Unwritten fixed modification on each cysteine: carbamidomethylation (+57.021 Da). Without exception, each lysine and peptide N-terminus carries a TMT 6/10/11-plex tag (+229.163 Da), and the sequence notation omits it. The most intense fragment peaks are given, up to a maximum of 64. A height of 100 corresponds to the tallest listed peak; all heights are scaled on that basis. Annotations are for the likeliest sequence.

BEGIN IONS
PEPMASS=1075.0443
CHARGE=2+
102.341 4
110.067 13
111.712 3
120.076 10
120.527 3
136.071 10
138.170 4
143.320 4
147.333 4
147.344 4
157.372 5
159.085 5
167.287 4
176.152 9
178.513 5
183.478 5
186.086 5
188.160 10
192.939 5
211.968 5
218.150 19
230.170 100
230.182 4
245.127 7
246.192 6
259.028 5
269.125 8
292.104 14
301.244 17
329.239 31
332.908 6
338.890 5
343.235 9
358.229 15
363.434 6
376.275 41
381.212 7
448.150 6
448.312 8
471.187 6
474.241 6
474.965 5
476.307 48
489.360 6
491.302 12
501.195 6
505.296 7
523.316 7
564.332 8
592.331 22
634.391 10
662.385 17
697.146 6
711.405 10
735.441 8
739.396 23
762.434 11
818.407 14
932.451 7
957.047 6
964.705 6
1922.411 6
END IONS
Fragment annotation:
ion	m/z
y1	376.28
y2	491.30
y5	818.41
y6	932.45
b1	329.24
b2	476.31
b3	662.39
a1	301.24
a2	448.31
a3	634.39
tag ion	230.17
Candidate sequences:
  VFWIPESENPDDDK - 0.99
Monoisotopic mass: 2148.0781 Da
Protein: Semaphorin-3B (SEMA3B, Q13214)
Location: 228-241
Taxon: Homo sapiens
Precursor neutral mass: 2148.074 Da
Stretches of unproven order: I4-E8, P10-D12

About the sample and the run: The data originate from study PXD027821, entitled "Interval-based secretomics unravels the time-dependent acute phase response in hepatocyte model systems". The sample is from Homo sapiens. The sample: material: secretome (cell culture supernatant). Protease used: trypsin. Tandem mass spectra were obtained on Q Exactive.